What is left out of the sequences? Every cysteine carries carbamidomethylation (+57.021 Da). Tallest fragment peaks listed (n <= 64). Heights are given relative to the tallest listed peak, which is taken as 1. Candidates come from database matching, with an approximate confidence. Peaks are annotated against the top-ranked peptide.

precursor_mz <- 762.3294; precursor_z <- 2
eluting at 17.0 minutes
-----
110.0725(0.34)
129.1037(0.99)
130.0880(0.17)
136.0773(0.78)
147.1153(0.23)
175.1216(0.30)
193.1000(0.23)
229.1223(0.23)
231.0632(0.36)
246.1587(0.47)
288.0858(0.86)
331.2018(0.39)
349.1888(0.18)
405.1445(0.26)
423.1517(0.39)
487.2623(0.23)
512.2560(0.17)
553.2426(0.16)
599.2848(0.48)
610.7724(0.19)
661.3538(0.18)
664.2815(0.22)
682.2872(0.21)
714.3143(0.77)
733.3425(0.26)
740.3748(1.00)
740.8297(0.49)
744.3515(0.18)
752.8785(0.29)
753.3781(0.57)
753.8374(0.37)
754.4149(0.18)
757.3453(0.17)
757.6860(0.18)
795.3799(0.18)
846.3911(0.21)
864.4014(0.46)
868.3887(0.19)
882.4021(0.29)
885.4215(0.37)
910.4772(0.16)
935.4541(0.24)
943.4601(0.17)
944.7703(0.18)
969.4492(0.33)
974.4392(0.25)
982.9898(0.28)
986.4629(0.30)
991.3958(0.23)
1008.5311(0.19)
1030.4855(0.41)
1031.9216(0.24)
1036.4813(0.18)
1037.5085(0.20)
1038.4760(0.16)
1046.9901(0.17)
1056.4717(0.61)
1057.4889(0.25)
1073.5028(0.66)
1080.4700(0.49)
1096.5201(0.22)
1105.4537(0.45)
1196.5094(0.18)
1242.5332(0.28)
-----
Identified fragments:
175.1216 y1
349.1888 y3
512.2560 y4
599.2848 y5
714.3143 y6
885.4215 y7
986.4629 y8
1073.5028 y9
231.0632 b2
288.0858 b3
868.3887 y7-NH3
969.4492 y8-NH3
1056.4717 y9-NH3
136.0773 Y immonium
Candidate sequences:
* DDGYSTK[Carbamyl]DSYSSR, highly likely
Modified residues: carbamylation on K7; Mass error: +17.7 ppm; Matched intensity: 30%; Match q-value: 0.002; Measured neutral mass: 1522.644 Da; Residues the ladder does not order: none

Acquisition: Sampled organism(s): Homo sapiens. Sample conditions: strain: HK-2; material: cells. Protease for the digest: trypsin. Instrument: Q Exactive (fragmentation by HCD).